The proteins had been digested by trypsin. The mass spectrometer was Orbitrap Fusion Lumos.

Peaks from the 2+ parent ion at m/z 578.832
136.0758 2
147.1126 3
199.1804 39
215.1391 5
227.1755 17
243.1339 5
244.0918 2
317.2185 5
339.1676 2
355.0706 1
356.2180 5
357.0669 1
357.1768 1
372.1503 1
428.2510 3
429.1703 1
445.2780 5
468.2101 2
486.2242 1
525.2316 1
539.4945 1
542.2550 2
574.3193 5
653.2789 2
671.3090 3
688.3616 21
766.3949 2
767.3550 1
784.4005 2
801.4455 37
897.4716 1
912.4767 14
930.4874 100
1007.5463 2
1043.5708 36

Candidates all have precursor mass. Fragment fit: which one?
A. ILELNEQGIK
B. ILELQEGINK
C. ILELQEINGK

Pick A, ILELNEQGIK. Series b and y, matched ions: 11 for A, 7 for B and 7 for C.

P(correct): 99%
Interpreted peaks:
  147.1126 y1
  317.2185 y3
  445.2780 y4
  574.3193 y5
  688.3616 y6
  801.4455 y7
  930.4874 y8
  1043.5708 y9
  227.1755 b2
  356.2180 b3
  897.4716 b8
  428.2510 y4-NH3
  912.4767 y8-H2O
  199.1804 a2
  215.1391 internal-LE-CO
  243.1339 internal-LE
  244.0918 internal-NE
  339.1676 internal-ELN-H2O
  357.1768 internal-ELN
  372.1503 internal-NEQ
  429.1703 internal-NEQG